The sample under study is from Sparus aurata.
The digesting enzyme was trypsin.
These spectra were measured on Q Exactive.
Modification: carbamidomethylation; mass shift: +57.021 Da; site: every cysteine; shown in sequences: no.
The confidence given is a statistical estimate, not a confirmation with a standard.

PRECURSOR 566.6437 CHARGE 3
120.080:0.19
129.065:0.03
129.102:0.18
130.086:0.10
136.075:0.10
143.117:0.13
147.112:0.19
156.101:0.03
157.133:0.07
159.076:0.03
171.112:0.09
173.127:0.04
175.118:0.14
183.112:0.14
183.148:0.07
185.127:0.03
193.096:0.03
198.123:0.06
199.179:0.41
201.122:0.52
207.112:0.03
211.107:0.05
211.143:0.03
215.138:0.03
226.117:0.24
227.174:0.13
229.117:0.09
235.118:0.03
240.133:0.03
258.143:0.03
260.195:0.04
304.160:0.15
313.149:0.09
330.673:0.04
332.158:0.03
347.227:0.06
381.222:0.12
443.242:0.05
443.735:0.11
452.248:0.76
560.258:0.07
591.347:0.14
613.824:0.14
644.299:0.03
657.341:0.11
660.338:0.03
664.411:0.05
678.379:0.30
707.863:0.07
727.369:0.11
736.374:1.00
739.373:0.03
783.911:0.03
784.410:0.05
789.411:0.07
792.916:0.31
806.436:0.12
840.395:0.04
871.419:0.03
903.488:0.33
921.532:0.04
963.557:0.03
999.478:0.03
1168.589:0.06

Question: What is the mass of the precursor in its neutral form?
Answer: 1696.909 Da, which is the difference m/z − 1.00728 multiplied by 3.

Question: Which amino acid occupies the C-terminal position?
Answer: R (arginine).

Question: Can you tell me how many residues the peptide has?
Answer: Residue count: 15.

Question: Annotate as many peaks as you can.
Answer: 736.37 -> y13^2+ | 199.18 -> a2 | 792.92 -> y14^2+ | 304.16 -> y2 | 175.12 -> y1 | 613.82 -> y10^2+ | 227.17 -> b2 | 727.37 -> y13-H2O^2+ | 657.34 -> y11^2+ | 707.86 -> y12^2+ | 784.41 -> y14-NH3^2+ | 330.67 -> y5^2+ | 660.34 -> y5 | 999.48 -> y8-NH3 | 783.91 -> y14-H2O^2+ | 871.42 -> y7-NH3

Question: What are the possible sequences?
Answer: ILGTSPLQIDRAEER - 0.99
Probably mixed in: EVPQSPFSIK/2 at m/z 566.31, with 147.11 -> y1 | 229.12 -> b2 | 260.20 -> y2 | 347.23 -> y3 | 591.35 -> y5 | 678.38 -> y6 | 806.44 -> y7 | 903.49 -> y8